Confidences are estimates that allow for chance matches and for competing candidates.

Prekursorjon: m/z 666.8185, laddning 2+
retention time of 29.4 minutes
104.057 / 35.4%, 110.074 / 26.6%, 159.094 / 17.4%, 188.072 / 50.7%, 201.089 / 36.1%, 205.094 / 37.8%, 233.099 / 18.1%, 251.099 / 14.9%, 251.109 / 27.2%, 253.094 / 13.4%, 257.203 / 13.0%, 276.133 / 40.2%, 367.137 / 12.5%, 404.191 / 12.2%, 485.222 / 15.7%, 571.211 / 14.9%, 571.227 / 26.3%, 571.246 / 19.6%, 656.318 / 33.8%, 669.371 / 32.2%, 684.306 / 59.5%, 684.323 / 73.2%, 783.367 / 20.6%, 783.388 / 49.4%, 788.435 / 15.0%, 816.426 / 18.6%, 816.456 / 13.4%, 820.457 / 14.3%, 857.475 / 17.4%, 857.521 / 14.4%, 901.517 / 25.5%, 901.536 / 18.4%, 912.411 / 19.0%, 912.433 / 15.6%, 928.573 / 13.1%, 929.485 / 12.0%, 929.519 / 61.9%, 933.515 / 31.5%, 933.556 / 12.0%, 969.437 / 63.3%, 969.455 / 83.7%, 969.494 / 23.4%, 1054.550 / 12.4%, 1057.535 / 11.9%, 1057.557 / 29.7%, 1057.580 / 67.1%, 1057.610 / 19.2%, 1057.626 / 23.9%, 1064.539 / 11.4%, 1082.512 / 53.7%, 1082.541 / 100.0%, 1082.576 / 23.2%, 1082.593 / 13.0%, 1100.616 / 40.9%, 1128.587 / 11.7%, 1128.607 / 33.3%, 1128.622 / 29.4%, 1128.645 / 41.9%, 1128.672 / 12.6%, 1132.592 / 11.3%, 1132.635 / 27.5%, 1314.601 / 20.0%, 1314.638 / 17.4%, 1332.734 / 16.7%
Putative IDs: {"HDNFGIVEGLMT": 0.99}
Bonds covered: 8 of 11
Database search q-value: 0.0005
Neutral mass: 1331.622 Da
Residues the ladder does not order: H1-D2, F4-G5, M11-T12
Assignments:
m/z 1082.541: b10
m/z 969.437: b9
m/z 684.306: b6
m/z 783.388: b7
m/z 656.318: a6
m/z 251.109: y2
m/z 110.074: imm H
m/z 571.227: b5
m/z 912.411: b8
m/z 233.099: y2-H2O
m/z 485.222: b9²⁺
m/z 253.094: b2
m/z 367.137: b3

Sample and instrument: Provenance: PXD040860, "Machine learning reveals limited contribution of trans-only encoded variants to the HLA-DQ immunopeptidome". The sample is from Homo sapiens. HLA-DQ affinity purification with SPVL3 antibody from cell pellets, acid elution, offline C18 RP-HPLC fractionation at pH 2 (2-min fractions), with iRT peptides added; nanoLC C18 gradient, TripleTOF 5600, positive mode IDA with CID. Sample conditions: run type: fraction series; strain: IHW09090; material: HLA-homozygous B lymphoblastoid cells; medium: RPMI with 15% fetal bovine serum and sodium pyruvate; extract: HLA-DQ-bound peptides (SPVL3 antibody affinity eluate); fraction: RP-HPLC fraction 24. These are peptides measured without any protease digest. Mass spectrometer used: TripleTOF 5600.